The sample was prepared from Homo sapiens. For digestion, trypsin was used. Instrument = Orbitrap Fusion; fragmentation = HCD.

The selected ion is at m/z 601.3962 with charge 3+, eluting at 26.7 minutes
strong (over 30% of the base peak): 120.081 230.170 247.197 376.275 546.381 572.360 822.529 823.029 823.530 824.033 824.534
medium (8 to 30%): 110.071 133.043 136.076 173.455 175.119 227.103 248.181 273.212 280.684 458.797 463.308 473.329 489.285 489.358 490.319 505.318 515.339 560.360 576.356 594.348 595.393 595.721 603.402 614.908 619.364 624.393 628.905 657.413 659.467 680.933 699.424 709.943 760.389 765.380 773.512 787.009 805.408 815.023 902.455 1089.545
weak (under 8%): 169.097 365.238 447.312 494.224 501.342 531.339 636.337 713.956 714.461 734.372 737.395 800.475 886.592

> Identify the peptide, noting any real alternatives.
(+229.16)-SLK(+229.16)ELNLGLK(+229.16)
ID confidence: firm

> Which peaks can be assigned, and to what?
y1 +K(+229.16) (376.28), y2 +L (489.36), y3 +G (546.38), y4 +L (659.47), y5 +N (773.51), y6 +L (886.59), b4++ (458.80), b5++ +L (515.34), b6++ +N (572.36), b7++ +L (628.91), b8++ +G (657.41), b9++ +L (713.96), parent-H2O+++ (595.39), parent-NH3+++ (595.72), tag ion (230.17), b9++ M+1 (714.46)